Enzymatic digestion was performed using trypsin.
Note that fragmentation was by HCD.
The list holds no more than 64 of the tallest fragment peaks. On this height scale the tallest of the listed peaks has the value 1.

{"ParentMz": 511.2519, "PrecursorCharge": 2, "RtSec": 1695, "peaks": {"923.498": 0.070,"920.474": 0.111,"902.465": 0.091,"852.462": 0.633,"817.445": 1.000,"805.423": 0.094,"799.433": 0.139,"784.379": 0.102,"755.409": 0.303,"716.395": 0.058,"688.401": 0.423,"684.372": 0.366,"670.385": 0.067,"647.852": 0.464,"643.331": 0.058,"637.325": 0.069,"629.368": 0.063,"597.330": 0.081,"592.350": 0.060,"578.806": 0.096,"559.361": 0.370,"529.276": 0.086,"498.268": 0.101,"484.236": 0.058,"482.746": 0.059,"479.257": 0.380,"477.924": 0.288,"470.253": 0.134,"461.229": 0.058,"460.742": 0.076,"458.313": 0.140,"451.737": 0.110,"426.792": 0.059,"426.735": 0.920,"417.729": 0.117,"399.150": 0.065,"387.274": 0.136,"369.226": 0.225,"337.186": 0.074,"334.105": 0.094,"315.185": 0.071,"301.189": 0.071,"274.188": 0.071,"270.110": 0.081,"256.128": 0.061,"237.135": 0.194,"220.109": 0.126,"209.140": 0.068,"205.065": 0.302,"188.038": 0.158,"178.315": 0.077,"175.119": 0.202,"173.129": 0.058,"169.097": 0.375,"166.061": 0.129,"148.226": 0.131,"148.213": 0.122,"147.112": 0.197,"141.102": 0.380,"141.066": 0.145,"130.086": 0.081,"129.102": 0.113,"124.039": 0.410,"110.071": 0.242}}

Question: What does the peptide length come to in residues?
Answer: The peptide is 9 residues long.

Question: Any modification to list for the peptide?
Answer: Modified: yes (oxidation on M2).

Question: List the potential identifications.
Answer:
1. GM[Oxidation]EETALVR, firm

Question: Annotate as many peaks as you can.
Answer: {"b2-CH4SO": 141.066, "y1": 175.119, "b2": 205.065, "b3-CH4SO": 270.110, "y2": 274.188, "b3": 334.105, "y3": 387.274, "b4-CH4SO": 399.150, "y4": 458.313, "precursor-CH4SO 2+": 479.257, "y8 2+": 482.746, "y5": 559.361, "y6-H2O": 670.385, "y6": 688.401, "y7-H2O": 799.433, "y7": 817.445}

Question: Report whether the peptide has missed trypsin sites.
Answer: No missed sites.